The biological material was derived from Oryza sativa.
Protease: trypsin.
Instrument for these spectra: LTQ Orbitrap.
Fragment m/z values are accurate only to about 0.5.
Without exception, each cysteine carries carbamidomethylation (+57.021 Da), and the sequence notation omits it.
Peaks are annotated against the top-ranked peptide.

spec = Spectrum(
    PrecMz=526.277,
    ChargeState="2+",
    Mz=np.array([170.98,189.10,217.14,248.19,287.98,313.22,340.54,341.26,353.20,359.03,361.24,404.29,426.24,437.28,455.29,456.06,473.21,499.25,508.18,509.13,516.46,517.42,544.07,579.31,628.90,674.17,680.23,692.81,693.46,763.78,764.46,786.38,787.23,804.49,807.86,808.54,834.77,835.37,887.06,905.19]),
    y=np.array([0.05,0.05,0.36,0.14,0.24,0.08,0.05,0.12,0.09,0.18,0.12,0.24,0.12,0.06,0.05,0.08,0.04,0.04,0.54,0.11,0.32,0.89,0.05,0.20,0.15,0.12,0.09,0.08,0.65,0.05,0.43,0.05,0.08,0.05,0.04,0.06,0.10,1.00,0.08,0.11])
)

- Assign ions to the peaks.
  248.19 is y2+ +TK | 361.24 is y3+ +I | 508.18 is y4+ +F | 579.31 is y5+ +A | 693.46 is y6+ +N | 764.46 is y7+ +A | 835.37 is y8+ +A | 217.14 is b2+ +TD | 287.98 is b3+ +A | 359.03 is b4+ +A | 473.21 is b5+ +N | 544.07 is b6+ +A | 804.49 is b8+ +FI | 905.19 is b9+ +T | 341.26 is b4-H2O+ | 455.29 is b5-H2O+ | 456.06 is b5-NH3+ | 674.17 is b7-NH3+ | 786.38 is b8-H2O+ | 787.23 is b8-NH3+ | 189.10 is a2+ | 517.42 is parent-H2O++ | 509.13 is y4+ iso1

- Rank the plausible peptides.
  TDAANAFITK
P(correct): 0.99

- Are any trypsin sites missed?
  The peptide contains none.

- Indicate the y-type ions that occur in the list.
  y2, y3, y4, y5, y6, y7 and y8.

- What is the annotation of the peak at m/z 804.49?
  Peak at m/z 804.49, assigned b8+: the first 8 residues (TDAANAFI), charge 1+.